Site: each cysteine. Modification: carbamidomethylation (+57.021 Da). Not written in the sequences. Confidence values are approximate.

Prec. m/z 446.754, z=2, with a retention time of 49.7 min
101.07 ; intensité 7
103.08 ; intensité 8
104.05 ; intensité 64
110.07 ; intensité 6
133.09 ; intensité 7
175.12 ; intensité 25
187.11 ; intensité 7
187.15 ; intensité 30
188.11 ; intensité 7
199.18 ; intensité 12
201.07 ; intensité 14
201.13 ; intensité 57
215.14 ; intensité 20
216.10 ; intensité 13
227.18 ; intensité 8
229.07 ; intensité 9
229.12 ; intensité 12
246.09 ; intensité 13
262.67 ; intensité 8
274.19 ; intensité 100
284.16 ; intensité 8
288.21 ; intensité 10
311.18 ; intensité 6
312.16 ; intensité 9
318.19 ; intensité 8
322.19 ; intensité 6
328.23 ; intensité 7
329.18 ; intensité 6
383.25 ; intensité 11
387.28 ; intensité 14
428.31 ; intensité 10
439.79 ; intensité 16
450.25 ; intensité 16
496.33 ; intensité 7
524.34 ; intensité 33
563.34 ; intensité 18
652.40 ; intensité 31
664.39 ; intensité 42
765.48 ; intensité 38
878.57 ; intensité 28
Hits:
#1 DLTLQFR [0.99]
PTMs: none
Theoretical neutral mass: 891.4814 Da
Share of listed intensity explained: 26%
Species: Carnobacterium maltaromaticum
Order not shown by the fragments: D1-L2
What each peak is: 101.07: imm. Q | 175.12: y1+ | 201.13: a2+ | 229.12: b2+ | 312.16: b3-H2O+ | 322.19: y2+ | 328.23: int. LTL | 450.25: y3+ | 563.34: y4+ | 664.39: y5+
Probable second peptide in the scan: MNTLLLQHVIR, charge 3, m/z 446.60; its peaks: 246.09: b2+ | 288.21: y2+ | 387.28: y3+ | 524.34: y4+ | 652.40: y5+ | 765.48: y6+ | 878.57: y7+

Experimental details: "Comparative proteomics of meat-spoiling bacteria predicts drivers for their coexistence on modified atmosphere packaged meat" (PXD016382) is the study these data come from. Sample conditions: material: bacterial cells; medium: meat simulation medium; time: exponential growth phase. The proteins were cleaved with trypsin. The instrument in this experiment was Q Exactive HF-X; ions were fragmented by HCD.